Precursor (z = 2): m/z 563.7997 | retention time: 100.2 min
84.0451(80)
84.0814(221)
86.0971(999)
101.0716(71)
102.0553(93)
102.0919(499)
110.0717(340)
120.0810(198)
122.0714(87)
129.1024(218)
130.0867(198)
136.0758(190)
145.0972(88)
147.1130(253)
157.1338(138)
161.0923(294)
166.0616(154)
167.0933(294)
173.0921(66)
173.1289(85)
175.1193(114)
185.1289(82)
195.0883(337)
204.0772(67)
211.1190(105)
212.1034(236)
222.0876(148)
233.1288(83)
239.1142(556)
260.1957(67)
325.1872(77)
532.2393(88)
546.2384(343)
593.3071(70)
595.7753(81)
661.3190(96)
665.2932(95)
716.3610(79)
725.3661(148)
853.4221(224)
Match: YPHIVDGAIAA
Chance of being right: 65%
Alternative assignments: another sequence or form, probability 35%
Measured neutral mass: 1125.585 Da
Annotated peaks:
84.0451(80) ?
84.0814(221) ?
86.0971(999) immonium L/I
101.0716(71) ?
102.0553(93) ?
102.0919(499) ?
110.0717(340) immonium H
120.0810(198) ?
122.0714(87) ?
129.1024(218) ?
130.0867(198) ?
136.0758(190) immonium Y
145.0972(88) ?
147.1130(253) ?
157.1338(138) ?
161.0923(294) y2
166.0616(154) ?
167.0933(294) ?
173.0921(66) ?
173.1289(85) ?
175.1193(114) ?
185.1289(82) ?
195.0883(337) ?
204.0772(67) ?
211.1190(105) ?
212.1034(236) ?
222.0876(148) ?
233.1288(83) a2
239.1142(556) ?
260.1957(67) ?
325.1872(77) ?
532.2393(88) ?
546.2384(343) ?
593.3071(70) ?
595.7753(81) ?
661.3190(96) ?
665.2932(95) ?
716.3610(79) ?
725.3661(148) b6
853.4221(224) b8

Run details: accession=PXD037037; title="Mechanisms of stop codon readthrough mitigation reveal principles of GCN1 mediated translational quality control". Species in the dataset: Caenorhabditis elegans and Homo sapiens. The peptides result from digestion with trypsin. MS instrument: Q Exactive HF | fragmentation: HCD.